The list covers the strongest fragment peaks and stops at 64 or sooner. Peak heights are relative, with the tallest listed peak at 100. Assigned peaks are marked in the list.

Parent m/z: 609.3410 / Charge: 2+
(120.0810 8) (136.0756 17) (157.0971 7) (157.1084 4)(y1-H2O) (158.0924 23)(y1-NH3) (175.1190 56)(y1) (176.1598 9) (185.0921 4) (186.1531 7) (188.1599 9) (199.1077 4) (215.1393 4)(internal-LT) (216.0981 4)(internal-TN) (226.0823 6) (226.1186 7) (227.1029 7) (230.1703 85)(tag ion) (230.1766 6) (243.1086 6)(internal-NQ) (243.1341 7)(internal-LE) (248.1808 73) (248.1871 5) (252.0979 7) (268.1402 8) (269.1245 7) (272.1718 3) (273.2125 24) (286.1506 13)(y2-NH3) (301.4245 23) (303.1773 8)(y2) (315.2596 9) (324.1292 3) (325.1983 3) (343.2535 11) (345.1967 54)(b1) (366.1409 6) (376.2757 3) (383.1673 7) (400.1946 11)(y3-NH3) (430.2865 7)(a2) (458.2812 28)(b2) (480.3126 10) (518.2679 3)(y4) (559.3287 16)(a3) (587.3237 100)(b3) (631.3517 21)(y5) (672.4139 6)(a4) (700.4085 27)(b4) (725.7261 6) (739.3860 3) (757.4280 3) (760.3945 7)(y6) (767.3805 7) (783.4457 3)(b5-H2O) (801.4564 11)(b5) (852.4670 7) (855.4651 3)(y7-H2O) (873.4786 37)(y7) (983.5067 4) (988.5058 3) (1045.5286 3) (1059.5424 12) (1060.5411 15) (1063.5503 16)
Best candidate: [TMT6plex]-DLELTNQR (prob. 99%)
PTMs: a TMT 6/10/11-plex tag on the N-terminus; Elemental formula: C48[13C]4H89N14[15N]O18; Theoretical neutral mass: 1216.6615 Da; Mass error: +4.9 ppm; Intensity explained: 59%; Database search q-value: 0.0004; Protein match: Cerebellar degeneration-related protein 2-like (Cdr2l, A2A6T1); Species: Mus musculus

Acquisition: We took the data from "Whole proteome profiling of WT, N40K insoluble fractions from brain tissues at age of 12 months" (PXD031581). Species of origin: Mus musculus. The sample: run type: fraction series; material: hippocampus; time: 12 months of age; extract: RIPA-insoluble fraction (8 M urea, 2% SDS); tmt mix: wild type and N40K transgenic; fraction: 29. Digestion protease: trypsin. The mass spectrometer used was Q Exactive HF, with HCD as the fragmentation method.